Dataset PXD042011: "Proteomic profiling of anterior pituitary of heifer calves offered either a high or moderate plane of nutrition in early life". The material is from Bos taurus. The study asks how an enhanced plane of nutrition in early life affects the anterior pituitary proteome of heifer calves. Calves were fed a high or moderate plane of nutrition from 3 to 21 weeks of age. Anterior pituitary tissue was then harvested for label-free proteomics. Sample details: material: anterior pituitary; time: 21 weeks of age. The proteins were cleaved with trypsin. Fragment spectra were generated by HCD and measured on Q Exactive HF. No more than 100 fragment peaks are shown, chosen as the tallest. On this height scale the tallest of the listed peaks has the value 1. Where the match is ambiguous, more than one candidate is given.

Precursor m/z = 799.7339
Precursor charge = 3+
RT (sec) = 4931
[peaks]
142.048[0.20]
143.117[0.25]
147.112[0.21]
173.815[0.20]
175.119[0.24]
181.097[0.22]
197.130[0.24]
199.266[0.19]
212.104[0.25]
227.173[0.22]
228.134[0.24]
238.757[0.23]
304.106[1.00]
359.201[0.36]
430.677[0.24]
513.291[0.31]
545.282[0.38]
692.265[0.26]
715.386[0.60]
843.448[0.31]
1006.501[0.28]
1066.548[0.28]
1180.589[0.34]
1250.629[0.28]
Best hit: GIWRPPMIDNPNYQGIWSPR [0.90]
Elemental formula: C110H161N31O28S | Theoretical neutral mass: 2396.1848 Da | Intensity explained: 49% | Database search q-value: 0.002 | Precursor neutral mass: 2396.180 Da
Fragment assignments: y1 at 175.119, y3 at 359.201, y4 at 545.282, y6 at 715.386, y7 at 843.448, y8 at 1006.501, b4 at 513.291, b9 at 1066.548, b10 at 1180.589, a2 at 143.117, int NP at 212.104